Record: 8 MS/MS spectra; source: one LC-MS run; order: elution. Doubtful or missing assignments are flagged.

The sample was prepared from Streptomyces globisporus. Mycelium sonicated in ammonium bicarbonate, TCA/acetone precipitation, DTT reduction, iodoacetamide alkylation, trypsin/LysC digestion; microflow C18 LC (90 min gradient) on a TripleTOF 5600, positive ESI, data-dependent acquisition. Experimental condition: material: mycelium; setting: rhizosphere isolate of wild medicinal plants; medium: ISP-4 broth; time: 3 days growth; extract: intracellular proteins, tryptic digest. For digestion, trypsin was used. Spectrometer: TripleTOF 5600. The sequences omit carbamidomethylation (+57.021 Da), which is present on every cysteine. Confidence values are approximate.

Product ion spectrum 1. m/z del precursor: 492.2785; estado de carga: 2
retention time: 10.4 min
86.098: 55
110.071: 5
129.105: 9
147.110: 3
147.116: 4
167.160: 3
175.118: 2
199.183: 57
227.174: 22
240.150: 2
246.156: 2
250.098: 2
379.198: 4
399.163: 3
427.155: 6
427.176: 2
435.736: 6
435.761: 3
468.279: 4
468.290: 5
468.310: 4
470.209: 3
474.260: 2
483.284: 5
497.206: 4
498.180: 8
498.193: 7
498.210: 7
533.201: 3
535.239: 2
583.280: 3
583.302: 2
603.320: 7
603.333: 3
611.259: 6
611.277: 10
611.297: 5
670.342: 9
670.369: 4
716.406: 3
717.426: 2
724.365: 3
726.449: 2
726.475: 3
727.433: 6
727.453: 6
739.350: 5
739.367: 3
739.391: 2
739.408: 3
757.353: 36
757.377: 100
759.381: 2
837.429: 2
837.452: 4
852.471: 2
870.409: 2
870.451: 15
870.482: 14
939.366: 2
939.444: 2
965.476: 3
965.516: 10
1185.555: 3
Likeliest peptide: IISSDHALK
Posterior probability: 99%
Intensity explained: 57%
Bonds covered: 6 of 8
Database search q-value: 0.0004
Neutral mass: 982.542 Da
Peaks accounted for:
86.098: 55 imm. L/I
110.071: 5 imm. H
129.105: 9 unknown
147.110: 3 y1
147.116: 4 unknown
167.160: 3 unknown
175.118: 2 unknown
199.183: 57 a2
227.174: 22 b2
240.150: 2 unknown
246.156: 2 unknown
250.098: 2 unknown
379.198: 4 y7^2+
399.163: 3 unknown
427.155: 6 int(SSDH)
427.176: 2 unknown
435.736: 6 y8^2+
435.761: 3 unknown
468.279: 4 unknown
468.290: 5 y4
468.310: 4 unknown
470.209: 3 unknown
474.260: 2 unknown
483.284: 5 prec-H2O^2+
497.206: 4 unknown
498.180: 8 unknown
498.193: 7 unknown
498.210: 7 unknown
533.201: 3 unknown
535.239: 2 unknown
583.280: 3 unknown
583.302: 2 unknown
603.320: 7 unknown
603.333: 3 unknown
611.259: 6 unknown
611.277: 10 unknown
611.297: 5 unknown
670.342: 9 y6
670.369: 4 unknown
716.406: 3 unknown
717.426: 2 unknown
724.365: 3 b7
726.449: 2 unknown
726.475: 3 unknown
727.433: 6 unknown
727.453: 6 unknown
739.350: 5 unknown
739.367: 3 y7-H2O
739.391: 2 unknown
739.408: 3 unknown
757.353: 36 unknown
757.377: 100 y7
759.381: 2 unknown
837.429: 2 unknown
837.452: 4 b8
852.471: 2 y8-H2O
870.409: 2 unknown
870.451: 15 unknown
870.482: 14 y8
939.366: 2 unknown
939.444: 2 unknown
965.476: 3 unknown
965.516: 10 unknown
1185.555: 3 unknown

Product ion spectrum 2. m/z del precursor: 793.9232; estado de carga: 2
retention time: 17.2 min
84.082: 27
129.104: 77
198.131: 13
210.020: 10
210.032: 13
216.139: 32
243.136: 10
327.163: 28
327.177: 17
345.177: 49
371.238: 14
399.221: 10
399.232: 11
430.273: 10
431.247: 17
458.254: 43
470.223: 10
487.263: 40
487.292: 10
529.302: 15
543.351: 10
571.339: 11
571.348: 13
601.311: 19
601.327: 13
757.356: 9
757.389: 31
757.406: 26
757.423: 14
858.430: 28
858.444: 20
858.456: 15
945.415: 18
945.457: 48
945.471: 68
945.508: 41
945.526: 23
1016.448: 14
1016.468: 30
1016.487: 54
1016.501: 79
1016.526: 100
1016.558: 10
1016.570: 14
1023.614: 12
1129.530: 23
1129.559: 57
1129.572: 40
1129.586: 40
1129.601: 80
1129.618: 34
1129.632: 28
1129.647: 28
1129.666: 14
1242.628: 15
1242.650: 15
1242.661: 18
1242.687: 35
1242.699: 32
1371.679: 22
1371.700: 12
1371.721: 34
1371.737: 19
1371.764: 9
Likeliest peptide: SKEILASTGVNPNTR
Posterior probability: 99%
Intensity explained: 33%
Bonds covered: 9 of 14
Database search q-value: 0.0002
Neutral mass: 1585.832 Da
Peaks accounted for:
84.082: 27 imm. K-NH3
129.104: 77 unknown
198.131: 13 unknown
210.020: 10 unknown
210.032: 13 unknown
216.139: 32 unknown
243.136: 10 unknown
327.163: 28 b3-H2O
327.177: 17 unknown
345.177: 49 b3
371.238: 14 unknown
399.221: 10 unknown
399.232: 11 unknown
430.273: 10 unknown
431.247: 17 unknown
458.254: 43 b4
470.223: 10 unknown
487.263: 40 y4
487.292: 10 unknown
529.302: 15 unknown
543.351: 10 a5
571.339: 11 unknown
571.348: 13 b5
601.311: 19 y5
601.327: 13 unknown
757.356: 9 unknown
757.389: 31 y7
757.406: 26 unknown
757.423: 14 unknown
858.430: 28 unknown
858.444: 20 y8
858.456: 15 unknown
945.415: 18 unknown
945.457: 48 unknown
945.471: 68 y9
945.508: 41 unknown
945.526: 23 unknown
1016.448: 14 unknown
1016.468: 30 unknown
1016.487: 54 unknown
1016.501: 79 y10
1016.526: 100 unknown
1016.558: 10 unknown
1016.570: 14 unknown
1023.614: 12 unknown
1129.530: 23 unknown
1129.559: 57 unknown
1129.572: 40 unknown
1129.586: 40 unknown
1129.601: 80 y11
1129.618: 34 unknown
1129.632: 28 unknown
1129.647: 28 unknown
1129.666: 14 unknown
1242.628: 15 unknown
1242.650: 15 unknown
1242.661: 18 unknown
1242.687: 35 y12
1242.699: 32 unknown
1371.679: 22 unknown
1371.700: 12 unknown
1371.721: 34 y13
1371.737: 19 unknown
1371.764: 9 unknown

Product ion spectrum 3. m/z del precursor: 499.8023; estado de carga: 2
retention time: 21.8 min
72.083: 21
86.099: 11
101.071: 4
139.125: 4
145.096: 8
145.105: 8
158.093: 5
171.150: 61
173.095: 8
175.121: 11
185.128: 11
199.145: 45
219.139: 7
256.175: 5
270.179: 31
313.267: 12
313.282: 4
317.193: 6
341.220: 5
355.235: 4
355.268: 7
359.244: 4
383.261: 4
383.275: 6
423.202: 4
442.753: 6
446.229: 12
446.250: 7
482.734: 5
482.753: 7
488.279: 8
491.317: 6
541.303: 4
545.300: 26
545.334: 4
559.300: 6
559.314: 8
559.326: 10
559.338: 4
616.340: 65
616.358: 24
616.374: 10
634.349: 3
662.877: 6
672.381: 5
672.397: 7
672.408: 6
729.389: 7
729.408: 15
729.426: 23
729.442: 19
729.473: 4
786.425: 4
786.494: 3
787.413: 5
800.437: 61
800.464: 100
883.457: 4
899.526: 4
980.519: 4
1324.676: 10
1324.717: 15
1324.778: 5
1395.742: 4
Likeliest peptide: VVAIAVEAAR
Posterior probability: 99%
Intensity explained: 54%
Bonds covered: 8 of 9
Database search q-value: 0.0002
Neutral mass: 997.590 Da
Peaks accounted for:
72.083: 21 imm. V
86.099: 11 imm. L/I
101.071: 4 unknown
139.125: 4 unknown
145.096: 8 unknown
145.105: 8 unknown
158.093: 5 y1-NH3
171.150: 61 a2
173.095: 8 unknown
175.121: 11 y1
185.128: 11 int(AI)
199.145: 45 b2
219.139: 7 unknown
256.175: 5 unknown
270.179: 31 b3
313.267: 12 unknown
313.282: 4 unknown
317.193: 6 y3
341.220: 5 unknown
355.235: 4 int(VAIA)
355.268: 7 a4
359.244: 4 unknown
383.261: 4 b4
383.275: 6 unknown
423.202: 4 unknown
442.753: 6 unknown
446.229: 12 y4
446.250: 7 unknown
482.734: 5 unknown
482.753: 7 unknown
488.279: 8 unknown
491.317: 6 unknown
541.303: 4 unknown
545.300: 26 y5
545.334: 4 unknown
559.300: 6 unknown
559.314: 8 unknown
559.326: 10 unknown
559.338: 4 unknown
616.340: 65 y6
616.358: 24 unknown
616.374: 10 unknown
634.349: 3 unknown
662.877: 6 unknown
672.381: 5 unknown
672.397: 7 unknown
672.408: 6 unknown
729.389: 7 unknown
729.408: 15 unknown
729.426: 23 y7
729.442: 19 unknown
729.473: 4 unknown
786.425: 4 unknown
786.494: 3 unknown
787.413: 5 unknown
800.437: 61 unknown
800.464: 100 y8
883.457: 4 unknown
899.526: 4 y9
980.519: 4 unknown
1324.676: 10 unknown
1324.717: 15 unknown
1324.778: 5 unknown
1395.742: 4 unknown

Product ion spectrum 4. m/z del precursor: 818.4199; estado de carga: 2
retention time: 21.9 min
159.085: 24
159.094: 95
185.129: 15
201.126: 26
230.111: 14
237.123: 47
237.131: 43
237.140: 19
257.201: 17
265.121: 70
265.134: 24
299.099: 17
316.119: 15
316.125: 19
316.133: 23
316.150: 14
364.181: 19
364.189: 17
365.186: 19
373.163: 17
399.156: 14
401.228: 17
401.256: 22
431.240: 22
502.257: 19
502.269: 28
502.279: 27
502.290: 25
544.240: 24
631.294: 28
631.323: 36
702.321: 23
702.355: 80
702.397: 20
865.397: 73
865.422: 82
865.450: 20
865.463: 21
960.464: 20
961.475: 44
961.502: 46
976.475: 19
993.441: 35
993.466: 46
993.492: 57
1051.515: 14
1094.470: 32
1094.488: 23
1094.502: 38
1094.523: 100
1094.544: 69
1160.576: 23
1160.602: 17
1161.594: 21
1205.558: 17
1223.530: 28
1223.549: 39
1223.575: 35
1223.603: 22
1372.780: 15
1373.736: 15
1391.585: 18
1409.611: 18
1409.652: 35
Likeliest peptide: TYVIAQPCVDVKDK
Posterior probability: 50%
Other possibilities: LLGEEDAAVTISFDR (10%); other (40%)
Another sequence also explains some of the peaks.
Neutral mass: 1634.825 Da
Peaks accounted for (best match):
159.085: 24 unknown
159.094: 95 unknown
185.129: 15 unknown
201.126: 26 unknown
230.111: 14 unknown
237.123: 47 a2
237.131: 43 unknown
237.140: 19 unknown
257.201: 17 unknown
265.121: 70 b2
265.134: 24 unknown
299.099: 17 unknown
316.119: 15 unknown
316.125: 19 unknown
316.133: 23 unknown
316.150: 14 unknown
364.181: 19 unknown
364.189: 17 b3
365.186: 19 unknown
373.163: 17 unknown
399.156: 14 unknown
401.228: 17 unknown
401.256: 22 unknown
431.240: 22 unknown
502.257: 19 unknown
502.269: 28 unknown
502.279: 27 unknown
502.290: 25 unknown
544.240: 24 unknown
631.294: 28 unknown
631.323: 36 unknown
702.321: 23 unknown
702.355: 80 unknown
702.397: 20 unknown
865.397: 73 unknown
865.422: 82 unknown
865.450: 20 unknown
865.463: 21 unknown
960.464: 20 y8
961.475: 44 unknown
961.502: 46 unknown
976.475: 19 unknown
993.441: 35 unknown
993.466: 46 unknown
993.492: 57 unknown
1051.515: 14 unknown
1094.470: 32 unknown
1094.488: 23 unknown
1094.502: 38 unknown
1094.523: 100 unknown
1094.544: 69 unknown
1160.576: 23 unknown
1160.602: 17 unknown
1161.594: 21 unknown
1205.558: 17 unknown
1223.530: 28 unknown
1223.549: 39 unknown
1223.575: 35 unknown
1223.603: 22 unknown
1372.780: 15 unknown
1373.736: 15 unknown
1391.585: 18 unknown
1409.611: 18 unknown
1409.652: 35 unknown
Probably co-isolated: EVWETQYAEAQQR (2+, m/z 819.38): 544.24 is b4; 702.36 is y6; 865.42 is y7; 1094.52 is y9; 1409.65 is y11

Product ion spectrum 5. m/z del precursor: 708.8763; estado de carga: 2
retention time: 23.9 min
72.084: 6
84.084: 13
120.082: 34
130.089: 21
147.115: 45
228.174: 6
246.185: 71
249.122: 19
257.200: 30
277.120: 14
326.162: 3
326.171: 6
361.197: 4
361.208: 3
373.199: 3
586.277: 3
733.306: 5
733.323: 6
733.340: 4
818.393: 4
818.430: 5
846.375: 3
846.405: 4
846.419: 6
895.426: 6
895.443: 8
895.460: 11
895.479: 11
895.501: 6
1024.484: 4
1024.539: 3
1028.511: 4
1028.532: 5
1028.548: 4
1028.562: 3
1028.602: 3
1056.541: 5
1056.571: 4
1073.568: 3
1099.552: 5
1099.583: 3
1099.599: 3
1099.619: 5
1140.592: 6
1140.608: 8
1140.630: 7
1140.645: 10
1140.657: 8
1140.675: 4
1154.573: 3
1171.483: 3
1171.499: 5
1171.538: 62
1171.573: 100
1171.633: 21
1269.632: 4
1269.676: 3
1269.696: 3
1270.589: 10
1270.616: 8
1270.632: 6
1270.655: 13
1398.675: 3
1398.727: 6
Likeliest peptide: FENGERLPLDVK
Posterior probability: 99%
Intensity explained: 46%
Bonds covered: 7 of 11
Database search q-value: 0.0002
Neutral mass: 1415.738 Da
Peaks accounted for:
72.084: 6 unknown
84.084: 13 unknown
120.082: 34 imm. F
130.089: 21 unknown
147.115: 45 y1
228.174: 6 unknown
246.185: 71 y2
249.122: 19 a2
257.200: 30 unknown
277.120: 14 b2
326.162: 3 unknown
326.171: 6 int(PLD)
361.197: 4 unknown
361.208: 3 y3
373.199: 3 unknown
586.277: 3 unknown
733.306: 5 unknown
733.323: 6 b6
733.340: 4 unknown
818.393: 4 unknown
818.430: 5 unknown
846.375: 3 unknown
846.405: 4 b7
846.419: 6 unknown
895.426: 6 unknown
895.443: 8 unknown
895.460: 11 unknown
895.479: 11 unknown
895.501: 6 unknown
1024.484: 4 unknown
1024.539: 3 unknown
1028.511: 4 unknown
1028.532: 5 unknown
1028.548: 4 a9
1028.562: 3 unknown
1028.602: 3 unknown
1056.541: 5 b9
1056.571: 4 unknown
1073.568: 3 unknown
1099.552: 5 unknown
1099.583: 3 unknown
1099.599: 3 unknown
1099.619: 5 unknown
1140.592: 6 unknown
1140.608: 8 unknown
1140.630: 7 y10
1140.645: 10 unknown
1140.657: 8 unknown
1140.675: 4 unknown
1154.573: 3 unknown
1171.483: 3 unknown
1171.499: 5 unknown
1171.538: 62 unknown
1171.573: 100 b10
1171.633: 21 unknown
1269.632: 4 unknown
1269.676: 3 y11
1269.696: 3 unknown
1270.589: 10 unknown
1270.616: 8 unknown
1270.632: 6 b11
1270.655: 13 unknown
1398.675: 3 unknown
1398.727: 6 unknown

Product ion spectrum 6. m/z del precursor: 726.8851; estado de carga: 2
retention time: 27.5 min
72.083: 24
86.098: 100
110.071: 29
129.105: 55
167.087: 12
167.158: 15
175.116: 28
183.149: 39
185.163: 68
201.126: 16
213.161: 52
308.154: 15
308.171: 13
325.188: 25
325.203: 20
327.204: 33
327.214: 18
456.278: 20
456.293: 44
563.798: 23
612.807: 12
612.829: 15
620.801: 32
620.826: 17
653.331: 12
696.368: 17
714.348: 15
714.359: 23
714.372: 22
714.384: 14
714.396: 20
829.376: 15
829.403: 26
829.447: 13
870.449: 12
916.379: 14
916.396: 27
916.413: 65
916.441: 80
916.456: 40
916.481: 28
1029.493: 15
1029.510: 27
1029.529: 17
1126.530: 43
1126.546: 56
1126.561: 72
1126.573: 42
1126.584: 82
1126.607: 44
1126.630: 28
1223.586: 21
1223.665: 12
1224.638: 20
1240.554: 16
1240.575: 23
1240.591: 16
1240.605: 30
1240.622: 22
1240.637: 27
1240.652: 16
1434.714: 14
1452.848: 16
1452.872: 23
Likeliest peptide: LVNPISDEEPALR
Posterior probability: 99%
Intensity explained: 36%
Bonds covered: 8 of 12
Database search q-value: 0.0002
Neutral mass: 1451.756 Da
Peaks accounted for:
72.083: 24 imm. V
86.098: 100 imm. L/I
110.071: 29 unknown
129.105: 55 unknown
167.087: 12 unknown
167.158: 15 unknown
175.116: 28 y1
183.149: 39 unknown
185.163: 68 a2
201.126: 16 unknown
213.161: 52 b2
308.154: 15 unknown
308.171: 13 unknown
325.188: 25 int(NPI)
325.203: 20 unknown
327.204: 33 b3
327.214: 18 unknown
456.278: 20 unknown
456.293: 44 y4
563.798: 23 y10^2+
612.807: 12 unknown
612.829: 15 unknown
620.801: 32 y11^2+
620.826: 17 unknown
653.331: 12 unknown
696.368: 17 y6-H2O
714.348: 15 unknown
714.359: 23 unknown
714.372: 22 unknown
714.384: 14 y6
714.396: 20 unknown
829.376: 15 unknown
829.403: 26 y7
829.447: 13 unknown
870.449: 12 unknown
916.379: 14 unknown
916.396: 27 unknown
916.413: 65 unknown
916.441: 80 y8
916.456: 40 unknown
916.481: 28 unknown
1029.493: 15 unknown
1029.510: 27 unknown
1029.529: 17 y9
1126.530: 43 unknown
1126.546: 56 unknown
1126.561: 72 unknown
1126.573: 42 y10
1126.584: 82 unknown
1126.607: 44 unknown
1126.630: 28 unknown
1223.586: 21 y11-NH3
1223.665: 12 unknown
1224.638: 20 unknown
1240.554: 16 unknown
1240.575: 23 unknown
1240.591: 16 unknown
1240.605: 30 unknown
1240.622: 22 y11
1240.637: 27 unknown
1240.652: 16 unknown
1434.714: 14 unknown
1452.848: 16 unknown
1452.872: 23 unknown

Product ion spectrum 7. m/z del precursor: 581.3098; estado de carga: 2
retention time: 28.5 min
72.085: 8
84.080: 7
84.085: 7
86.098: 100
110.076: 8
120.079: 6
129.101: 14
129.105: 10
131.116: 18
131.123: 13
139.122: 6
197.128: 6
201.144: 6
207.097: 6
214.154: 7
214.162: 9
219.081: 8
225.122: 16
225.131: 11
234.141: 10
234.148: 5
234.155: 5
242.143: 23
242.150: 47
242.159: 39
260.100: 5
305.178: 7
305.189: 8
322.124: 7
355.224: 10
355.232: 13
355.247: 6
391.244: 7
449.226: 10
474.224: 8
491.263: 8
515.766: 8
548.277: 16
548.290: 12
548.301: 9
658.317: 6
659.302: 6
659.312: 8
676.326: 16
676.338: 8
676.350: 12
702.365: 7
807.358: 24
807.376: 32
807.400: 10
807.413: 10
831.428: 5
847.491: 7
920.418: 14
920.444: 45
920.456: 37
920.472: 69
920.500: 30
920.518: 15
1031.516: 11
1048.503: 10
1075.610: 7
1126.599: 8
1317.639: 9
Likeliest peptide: IQLMQGWASK
Posterior probability: 99%
Intensity explained: 40%
Bonds covered: 7 of 9
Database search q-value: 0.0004
Neutral mass: 1160.605 Da
Peaks accounted for:
72.085: 8 unknown
84.080: 7 imm. K-NH3
84.085: 7 unknown
86.098: 100 imm. L/I
110.076: 8 unknown
120.079: 6 unknown
129.101: 14 y1-H2O
129.105: 10 unknown
131.116: 18 unknown
131.123: 13 unknown
139.122: 6 unknown
197.128: 6 unknown
201.144: 6 unknown
207.097: 6 unknown
214.154: 7 a2
214.162: 9 unknown
219.081: 8 unknown
225.122: 16 b2-NH3
225.131: 11 unknown
234.141: 10 unknown
234.148: 5 y2
234.155: 5 unknown
242.143: 23 unknown
242.150: 47 b2
242.159: 39 unknown
260.100: 5 unknown
305.178: 7 y3
305.189: 8 unknown
322.124: 7 unknown
355.224: 10 unknown
355.232: 13 b3
355.247: 6 unknown
391.244: 7 unknown
449.226: 10 unknown
474.224: 8 unknown
491.263: 8 y4
515.766: 8 y9-H2O^2+
548.277: 16 y5
548.290: 12 unknown
548.301: 9 unknown
658.317: 6 unknown
659.302: 6 unknown
659.312: 8 y6-NH3
676.326: 16 unknown
676.338: 8 y6
676.350: 12 unknown
702.365: 7 unknown
807.358: 24 unknown
807.376: 32 y7
807.400: 10 unknown
807.413: 10 unknown
831.428: 5 unknown
847.491: 7 unknown
920.418: 14 unknown
920.444: 45 unknown
920.456: 37 unknown
920.472: 69 y8
920.500: 30 unknown
920.518: 15 unknown
1031.516: 11 y9-NH3
1048.503: 10 unknown
1075.610: 7 unknown
1126.599: 8 unknown
1317.639: 9 unknown

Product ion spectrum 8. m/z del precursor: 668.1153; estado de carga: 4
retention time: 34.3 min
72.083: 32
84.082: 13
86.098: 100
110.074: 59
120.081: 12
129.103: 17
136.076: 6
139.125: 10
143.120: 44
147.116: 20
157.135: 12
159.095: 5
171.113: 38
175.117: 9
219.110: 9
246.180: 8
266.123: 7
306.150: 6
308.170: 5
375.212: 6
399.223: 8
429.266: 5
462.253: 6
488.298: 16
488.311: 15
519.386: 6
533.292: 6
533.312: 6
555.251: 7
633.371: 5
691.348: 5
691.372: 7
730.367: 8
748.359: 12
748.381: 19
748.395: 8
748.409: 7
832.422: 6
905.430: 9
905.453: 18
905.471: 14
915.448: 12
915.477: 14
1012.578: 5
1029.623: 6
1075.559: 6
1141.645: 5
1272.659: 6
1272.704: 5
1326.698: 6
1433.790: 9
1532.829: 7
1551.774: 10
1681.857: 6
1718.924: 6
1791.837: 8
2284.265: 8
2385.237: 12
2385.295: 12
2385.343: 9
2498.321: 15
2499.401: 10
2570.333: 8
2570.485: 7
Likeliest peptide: VALTSTAGHIADVPAHVQGSGLIDIVK
Posterior probability: 60%
Other possibilities: other (40%)
Neutral mass: 2668.432 Da
Peaks accounted for:
72.083: 32 imm. V
84.082: 13 imm. K-NH3
86.098: 100 imm. L/I
110.074: 59 imm. H
120.081: 12 unknown
129.103: 17 y1-H2O
136.076: 6 unknown
139.125: 10 unknown
143.120: 44 a2
147.116: 20 unknown
157.135: 12 unknown
159.095: 5 unknown
171.113: 38 b2
175.117: 9 unknown
219.110: 9 unknown
246.180: 8 y2
266.123: 7 int(AGH)
306.150: 6 unknown
308.170: 5 int(GHI)
375.212: 6 unknown
399.223: 8 int(IADV)
429.266: 5 unknown
462.253: 6 unknown
488.298: 16 unknown
488.311: 15 unknown
519.386: 6 unknown
533.292: 6 unknown
533.312: 6 unknown
555.251: 7 unknown
633.371: 5 y12^2+
691.348: 5 unknown
691.372: 7 unknown
730.367: 8 unknown
748.359: 12 unknown
748.381: 19 unknown
748.395: 8 unknown
748.409: 7 unknown
832.422: 6 unknown
905.430: 9 unknown
905.453: 18 unknown
905.471: 14 unknown
915.448: 12 unknown
915.477: 14 unknown
1012.578: 5 y10-NH3
1029.623: 6 unknown
1075.559: 6 unknown
1141.645: 5 unknown
1272.659: 6 unknown
1272.704: 5 unknown
1326.698: 6 unknown
1433.790: 9 y14
1532.829: 7 unknown
1551.774: 10 unknown
1681.857: 6 unknown
1718.924: 6 y17
1791.837: 8 unknown
2284.265: 8 unknown
2385.237: 12 unknown
2385.295: 12 unknown
2385.343: 9 unknown
2498.321: 15 unknown
2499.401: 10 y25
2570.333: 8 unknown
2570.485: 7 unknown